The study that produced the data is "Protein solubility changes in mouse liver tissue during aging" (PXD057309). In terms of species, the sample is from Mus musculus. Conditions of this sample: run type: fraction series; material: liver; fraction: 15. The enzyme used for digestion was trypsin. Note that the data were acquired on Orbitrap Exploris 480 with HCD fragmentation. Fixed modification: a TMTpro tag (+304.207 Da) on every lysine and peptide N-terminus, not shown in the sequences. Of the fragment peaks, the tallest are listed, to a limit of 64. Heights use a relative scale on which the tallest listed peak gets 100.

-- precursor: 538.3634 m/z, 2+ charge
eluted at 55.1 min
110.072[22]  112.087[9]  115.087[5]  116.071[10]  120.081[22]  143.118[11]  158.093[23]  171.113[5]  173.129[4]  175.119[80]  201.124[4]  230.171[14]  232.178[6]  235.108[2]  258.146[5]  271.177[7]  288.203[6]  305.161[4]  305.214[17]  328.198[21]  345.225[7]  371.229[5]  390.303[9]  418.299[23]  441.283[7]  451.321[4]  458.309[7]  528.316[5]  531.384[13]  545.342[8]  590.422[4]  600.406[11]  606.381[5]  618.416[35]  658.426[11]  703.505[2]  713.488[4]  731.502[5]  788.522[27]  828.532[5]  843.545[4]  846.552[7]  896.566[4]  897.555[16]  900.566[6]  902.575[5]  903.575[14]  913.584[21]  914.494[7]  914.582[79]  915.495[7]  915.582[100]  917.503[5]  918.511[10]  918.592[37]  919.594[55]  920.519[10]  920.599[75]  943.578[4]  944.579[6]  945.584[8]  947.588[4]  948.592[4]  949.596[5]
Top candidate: LLSAVLR
Confidence: fair, 75%
Other possibilities: IISAVLR, speculative, 15%; LLSLIGR, speculative, 5%
Annotated peaks (best match):
m/z 112.087: imm(R-NH3)
m/z 158.093: y1-NH3
m/z 175.119: y1
m/z 258.146: int(SAV)
m/z 271.177: y2-NH3
m/z 288.203: y2
m/z 305.214: whole tag
m/z 371.229: int(LSAV)
m/z 390.303: a1
m/z 418.299: b1
m/z 441.283: y4-NH3
m/z 458.309: y4
m/z 528.316: y5-NH3
m/z 531.384: b2
m/z 545.342: y5
m/z 590.422: a3
m/z 600.406: b3-H2O
m/z 618.416: b3
m/z 658.426: y6
m/z 788.522: b5